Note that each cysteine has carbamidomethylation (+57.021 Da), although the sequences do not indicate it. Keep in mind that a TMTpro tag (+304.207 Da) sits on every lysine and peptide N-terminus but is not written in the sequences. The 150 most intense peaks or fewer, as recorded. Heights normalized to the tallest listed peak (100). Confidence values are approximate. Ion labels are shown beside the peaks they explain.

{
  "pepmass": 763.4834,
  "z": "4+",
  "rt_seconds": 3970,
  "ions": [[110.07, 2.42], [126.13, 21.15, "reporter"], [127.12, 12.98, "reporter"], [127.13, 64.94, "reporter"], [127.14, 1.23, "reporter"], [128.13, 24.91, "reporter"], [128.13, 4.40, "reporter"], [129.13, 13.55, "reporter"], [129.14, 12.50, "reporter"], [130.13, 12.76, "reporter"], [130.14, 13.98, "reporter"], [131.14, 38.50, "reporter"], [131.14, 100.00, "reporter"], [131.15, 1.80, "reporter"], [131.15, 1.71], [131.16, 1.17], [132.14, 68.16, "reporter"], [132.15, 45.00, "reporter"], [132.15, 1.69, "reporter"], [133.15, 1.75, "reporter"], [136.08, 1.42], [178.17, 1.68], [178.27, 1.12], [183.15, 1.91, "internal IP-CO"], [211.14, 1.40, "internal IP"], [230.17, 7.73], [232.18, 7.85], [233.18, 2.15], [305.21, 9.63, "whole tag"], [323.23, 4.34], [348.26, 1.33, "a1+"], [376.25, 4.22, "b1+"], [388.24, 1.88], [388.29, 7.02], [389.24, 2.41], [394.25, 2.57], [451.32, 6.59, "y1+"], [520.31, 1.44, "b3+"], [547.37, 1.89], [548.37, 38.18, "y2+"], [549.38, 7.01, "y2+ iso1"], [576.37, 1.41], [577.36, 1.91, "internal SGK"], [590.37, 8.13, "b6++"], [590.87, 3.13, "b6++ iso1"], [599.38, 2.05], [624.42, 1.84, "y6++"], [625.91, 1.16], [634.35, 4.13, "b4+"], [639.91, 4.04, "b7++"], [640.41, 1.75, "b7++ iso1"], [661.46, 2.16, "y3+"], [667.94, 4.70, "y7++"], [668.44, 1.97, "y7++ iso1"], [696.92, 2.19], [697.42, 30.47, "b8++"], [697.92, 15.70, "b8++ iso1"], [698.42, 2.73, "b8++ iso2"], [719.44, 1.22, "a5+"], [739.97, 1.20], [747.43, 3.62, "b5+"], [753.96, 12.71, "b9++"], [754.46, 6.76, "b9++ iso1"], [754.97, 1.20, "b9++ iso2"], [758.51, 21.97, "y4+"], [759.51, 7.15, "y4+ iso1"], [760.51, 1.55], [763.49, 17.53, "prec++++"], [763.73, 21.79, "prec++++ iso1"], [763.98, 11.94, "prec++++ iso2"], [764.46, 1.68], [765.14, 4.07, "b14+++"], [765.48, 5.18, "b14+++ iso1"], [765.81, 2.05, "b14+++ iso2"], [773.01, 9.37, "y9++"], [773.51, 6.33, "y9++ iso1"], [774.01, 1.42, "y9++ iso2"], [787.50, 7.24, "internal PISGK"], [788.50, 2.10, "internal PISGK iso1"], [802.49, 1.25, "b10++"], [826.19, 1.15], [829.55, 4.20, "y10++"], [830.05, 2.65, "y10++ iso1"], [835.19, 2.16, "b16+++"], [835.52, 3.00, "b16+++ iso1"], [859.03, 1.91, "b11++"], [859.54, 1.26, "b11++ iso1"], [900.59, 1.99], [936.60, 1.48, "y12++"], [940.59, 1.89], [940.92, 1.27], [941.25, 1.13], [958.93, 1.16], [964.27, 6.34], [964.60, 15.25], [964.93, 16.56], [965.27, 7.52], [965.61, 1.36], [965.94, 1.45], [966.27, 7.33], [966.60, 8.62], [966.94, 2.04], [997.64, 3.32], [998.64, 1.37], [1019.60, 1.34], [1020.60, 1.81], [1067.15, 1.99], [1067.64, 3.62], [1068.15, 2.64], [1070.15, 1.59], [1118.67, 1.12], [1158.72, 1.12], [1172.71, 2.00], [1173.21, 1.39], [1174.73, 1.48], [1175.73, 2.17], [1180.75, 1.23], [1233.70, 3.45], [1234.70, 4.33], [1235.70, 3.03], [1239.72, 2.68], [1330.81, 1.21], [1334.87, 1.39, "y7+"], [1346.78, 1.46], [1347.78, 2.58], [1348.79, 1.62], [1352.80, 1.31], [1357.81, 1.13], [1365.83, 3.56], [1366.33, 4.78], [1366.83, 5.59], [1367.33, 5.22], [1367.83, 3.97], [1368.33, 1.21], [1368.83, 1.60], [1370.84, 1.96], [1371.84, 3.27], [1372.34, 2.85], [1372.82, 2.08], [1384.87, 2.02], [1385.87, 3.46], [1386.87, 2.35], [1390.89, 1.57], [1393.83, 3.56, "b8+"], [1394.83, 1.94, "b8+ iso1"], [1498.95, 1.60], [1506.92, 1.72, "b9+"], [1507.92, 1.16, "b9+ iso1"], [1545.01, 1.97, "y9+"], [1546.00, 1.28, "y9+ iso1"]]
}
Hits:
* AGSNLKVDIPISGKPLPK | 0.99
Mods: only the fixed ones
Molecular formula: C115[13C]28H244N26[15N]8O36
Mass error: +1.2 ppm
Intensity explained: 77%
Order not shown by the fragments: G2-S3, G13-K14

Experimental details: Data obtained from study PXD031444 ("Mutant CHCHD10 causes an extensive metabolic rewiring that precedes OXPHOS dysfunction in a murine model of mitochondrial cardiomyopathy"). Sample organism: Mus musculus. Experimental condition: material: heart. The enzyme used for digestion was trypsin. Acquired on Orbitrap Fusion Lumos with HCD.